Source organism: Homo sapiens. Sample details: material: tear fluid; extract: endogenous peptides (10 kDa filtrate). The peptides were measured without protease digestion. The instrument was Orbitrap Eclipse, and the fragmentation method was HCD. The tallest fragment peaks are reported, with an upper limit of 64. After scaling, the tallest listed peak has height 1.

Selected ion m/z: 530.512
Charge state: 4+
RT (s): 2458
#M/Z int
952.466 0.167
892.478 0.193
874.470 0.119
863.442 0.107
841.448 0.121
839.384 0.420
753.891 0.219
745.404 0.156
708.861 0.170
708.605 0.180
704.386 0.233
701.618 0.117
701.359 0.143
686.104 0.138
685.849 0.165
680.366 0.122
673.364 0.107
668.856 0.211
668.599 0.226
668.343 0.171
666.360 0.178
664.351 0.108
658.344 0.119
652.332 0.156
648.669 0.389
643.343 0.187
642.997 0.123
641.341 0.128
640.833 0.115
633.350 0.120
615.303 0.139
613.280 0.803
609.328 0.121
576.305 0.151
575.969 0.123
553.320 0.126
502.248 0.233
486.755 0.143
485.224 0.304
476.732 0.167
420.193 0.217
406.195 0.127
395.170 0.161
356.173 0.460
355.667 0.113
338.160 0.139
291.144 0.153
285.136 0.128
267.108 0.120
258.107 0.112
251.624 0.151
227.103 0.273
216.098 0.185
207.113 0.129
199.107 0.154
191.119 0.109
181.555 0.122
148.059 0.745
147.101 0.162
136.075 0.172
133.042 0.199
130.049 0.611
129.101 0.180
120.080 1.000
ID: AFHEQPELQKKQLC(+57.02)SFE (very strong)
Modifications: carbamidomethylation on C14
Chemical formula: C94H143N25O29S
Theoretical neutral mass: 2118.0204 Da
Matched intensity: 52%
Cleavages seen: 8 of 16
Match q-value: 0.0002
Stretches of unproven order: A1-H3, Q9-K11, Q12-F16
Fragment matches:
120.080	imm. F
613.280	b5
148.059	y1
130.049	y1-H2O
356.173	b3
839.384	b7
485.224	b4
227.103	PE internal
753.891	y12 2+
420.193	b7 2+
668.856	b11 2+
133.042	imm. C(cam)
476.732	b8 2+
952.466	b8
395.170	HEQ internal
199.107	PE-CO internal
338.160	b3-H2O
641.341	y10 2+ iso1
285.136	FH internal
267.108	HE internal
640.833	y10 2+
355.667	b6 2+
191.119	a2